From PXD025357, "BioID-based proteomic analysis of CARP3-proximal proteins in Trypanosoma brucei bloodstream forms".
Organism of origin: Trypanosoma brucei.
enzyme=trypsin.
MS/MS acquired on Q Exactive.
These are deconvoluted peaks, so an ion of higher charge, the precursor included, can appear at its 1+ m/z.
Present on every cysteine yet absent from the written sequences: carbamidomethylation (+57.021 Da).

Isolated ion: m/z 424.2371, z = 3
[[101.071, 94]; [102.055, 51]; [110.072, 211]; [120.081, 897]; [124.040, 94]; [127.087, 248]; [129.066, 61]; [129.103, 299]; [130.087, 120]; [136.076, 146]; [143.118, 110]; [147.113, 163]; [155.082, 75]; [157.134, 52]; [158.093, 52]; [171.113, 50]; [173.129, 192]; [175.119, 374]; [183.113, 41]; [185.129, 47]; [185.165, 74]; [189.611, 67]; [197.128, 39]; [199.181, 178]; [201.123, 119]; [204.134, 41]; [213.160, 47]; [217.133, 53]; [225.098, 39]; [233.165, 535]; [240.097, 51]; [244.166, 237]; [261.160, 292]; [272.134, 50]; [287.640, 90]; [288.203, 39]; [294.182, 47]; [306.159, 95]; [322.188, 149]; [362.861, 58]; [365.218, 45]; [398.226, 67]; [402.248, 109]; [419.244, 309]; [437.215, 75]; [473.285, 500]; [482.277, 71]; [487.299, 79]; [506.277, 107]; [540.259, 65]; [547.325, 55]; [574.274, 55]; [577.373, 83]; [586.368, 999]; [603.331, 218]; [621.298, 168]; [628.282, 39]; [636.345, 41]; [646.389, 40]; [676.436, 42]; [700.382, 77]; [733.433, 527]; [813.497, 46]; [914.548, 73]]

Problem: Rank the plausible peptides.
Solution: {"GPAMTHVLVAFK": "99%"}

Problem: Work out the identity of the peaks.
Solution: 120.081 (F immonium), 129.103 (y1-H2O), 127.087 (a2), 110.072 (H immonium), 147.113 (y1), 130.087 (y1-NH3), 577.373 (y5), 155.082 (b2), 914.548 (y8), 294.182 (y2), 813.497 (y7), 365.218 (y3), 676.436 (y6), 183.113 (y3^2)

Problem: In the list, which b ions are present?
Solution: b2.

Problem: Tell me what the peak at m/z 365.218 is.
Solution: m/z 365.218 is y3: the last 3 residues (AFK), charge 1+.

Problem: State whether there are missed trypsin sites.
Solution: No.